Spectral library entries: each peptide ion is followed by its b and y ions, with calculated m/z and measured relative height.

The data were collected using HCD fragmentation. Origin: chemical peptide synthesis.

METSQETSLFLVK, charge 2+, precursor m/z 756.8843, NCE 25
147.113 [24] y1
246.181 [18] y2
261.090 [83] b2
359.265 [19] y3
362.138 [35] b3
449.170 [6] b4
506.334 [22] y4
532.803 [13] y9^2+
576.319 [7] y10^2+
577.229 [12] b5
619.418 [9] y5
626.843 [24] y11^2+
691.364 [9] y12^2+
706.271 [8] b6
706.450 [26] y6
807.319 [3] b7
807.497 [55] y7
936.540 [82] y8
1064.599 [41] y9
1151.631 [65] y10
1154.503 [6] b10
1252.678 [100] y11
1267.588 [2] b11
1366.656 [5] b12
1381.721 [10] y12

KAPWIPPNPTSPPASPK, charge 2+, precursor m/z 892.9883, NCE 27
244.166 [7] y2
331.198 [2] y3
483.271 [3] b4
595.322 [23] b11^2+
596.355 [52] b5
651.856 [1] y13^2+
683.372 [2] y7
693.408 [2] b6
793.422 [13] y15^2+
828.941 [2] y16^2+
881.473 [5] y9
904.504 [2] b8
995.516 [2] y10
1092.568 [6] y11
1189.636 [100] b11
1302.705 [4] y13
1541.811 [2] b15

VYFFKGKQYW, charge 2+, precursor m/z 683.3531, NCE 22
205.097 [100] y1
263.139 [80] b2
368.160 [56] y2
410.207 [35] b3
478.753 [9] y7^2+
552.287 [67] y8^2+
557.276 [18] b4
581.308 [57] b9^2+
633.819 [48] y9^2+
681.336 [39] y5
809.430 [22] y6
870.487 [9] b7
956.499 [38] y7
998.546 [24] b8
1103.567 [35] y8
1161.609 [28] b9

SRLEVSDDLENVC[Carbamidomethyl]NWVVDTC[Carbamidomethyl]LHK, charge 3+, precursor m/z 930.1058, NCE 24
284.172 [12] y2
629.799 [38] b11^2+
658.334 [25] y5
679.333 [38] b12^2+
716.329 [25] y11^2+
773.361 [50] y6
816.370 [12] b14^2+
822.885 [12] y13^2+
872.429 [100] y7
902.421 [25] b8
909.410 [75] b15^2+
958.944 [12] b16^2+
971.498 [75] y8
1015.505 [12] b9
1144.548 [25] b10
1157.577 [25] y9
1258.591 [25] b11
1271.620 [25] y10
1357.659 [25] b12
1431.651 [25] y11

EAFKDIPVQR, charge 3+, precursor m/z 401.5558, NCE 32
175.119 [37] y1
201.087 [2] b2
250.153 [23] y4^2+
303.178 [42] y2
348.155 [1] b3
402.246 [80] y3
428.256 [1] y7^2+
499.299 [100] y4
591.277 [9] b5
612.383 [5] y5
704.361 [3] b6
727.410 [7] y6
855.505 [1] y7

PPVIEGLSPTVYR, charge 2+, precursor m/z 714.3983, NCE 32
175.119 [35] y1
195.113 [16] b2
294.181 [45] b3
338.182 [4] y2
407.265 [28] b4
437.251 [3] y3
536.308 [22] b5
538.298 [2] y4
567.811 [2] y10^2+
593.329 [4] b6
635.351 [30] y5
665.872 [34] y12^2+
706.413 [9] b7
722.383 [45] y6
793.445 [7] b8
835.467 [17] y7
892.489 [90] y8
991.546 [4] b10
1021.531 [100] y9
1090.614 [2] b11
1134.615 [93] y10
1233.684 [39] y11
1253.678 [2] b12
1330.737 [43] y12

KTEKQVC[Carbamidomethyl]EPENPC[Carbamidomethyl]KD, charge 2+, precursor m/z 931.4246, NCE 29
262.140 [17] y2
359.193 [13] b3
422.170 [13] y3
487.287 [25] b4
519.223 [100] y4
615.346 [8] b5
633.266 [30] y5
672.317 [5] b11^2+
714.414 [30] b6
720.843 [9] b12^2+
752.332 [6] y12^2+
800.858 [17] b13^2+
816.853 [13] y13^2+
859.361 [68] y7
864.906 [56] b14^2+
867.377 [30] y14^2+
988.404 [7] y8
1003.488 [69] b8
1148.435 [29] y9
1229.583 [19] b10
1247.503 [16] y10
1343.626 [37] b11
1375.562 [8] y11

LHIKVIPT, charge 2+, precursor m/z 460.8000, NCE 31
217.118 [100] y2
251.150 [45] b2
330.202 [6] y3
364.234 [17] b3
401.271 [3] b7^2+
404.258 [15] y7^2+
492.329 [8] b4
557.366 [3] y5
591.398 [35] b5
670.450 [6] y6
704.482 [18] b6

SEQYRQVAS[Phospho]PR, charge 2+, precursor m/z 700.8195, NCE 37
175.119 [34] y1
217.082 [11] b2
272.172 [100] y2
345.140 [13] b3
508.204 [3] b4
664.305 [12] b5
792.363 [11] b6
891.432 [18] b7
962.469 [12] b8

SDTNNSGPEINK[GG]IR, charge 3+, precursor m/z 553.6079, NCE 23
175.119 [9] y1
203.066 [39] b2
265.674 [2] y3^2+
288.203 [18] y2
304.114 [9] b3
322.696 [8] y4^2+
379.238 [11] y5^2+
418.157 [3] b4
492.285 [26] y7^2+
520.796 [30] y8^2+
530.341 [14] y3
532.200 [5] b5
564.312 [23] y9^2+
619.232 [4] b6
621.333 [30] y10^2+
644.384 [48] y4
676.253 [3] b7
678.355 [37] y11^2+
686.310 [1] b12^2+
728.879 [100] y12^2+
757.468 [16] y5
786.392 [11] y13^2+
886.510 [5] y6
902.349 [9] b9
983.563 [8] y7
1015.433 [1] b10
1040.585 [6] y8
1127.617 [3] y9

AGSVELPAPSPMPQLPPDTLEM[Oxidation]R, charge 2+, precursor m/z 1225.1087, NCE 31
175.119 [16] y1
216.098 [6] b3
315.166 [5] b4
322.154 [7] y2
444.209 [21] b5
451.197 [5] y3
557.293 [18] b6
654.346 [4] b7
656.832 [8] y11^2+
665.329 [23] y5
725.383 [19] b8
770.879 [12] y13^2+
780.356 [4] y6
862.921 [26] y15^2+
877.408 [9] y7
909.468 [8] b10
946.966 [32] y17^2+
974.461 [100] y8
1003.508 [7] y18^2+
1087.545 [10] y9
1137.561 [8] b12
1312.657 [31] y11
1475.756 [7] b15
1540.750 [18] y13
1724.835 [20] y15
1892.924 [21] y17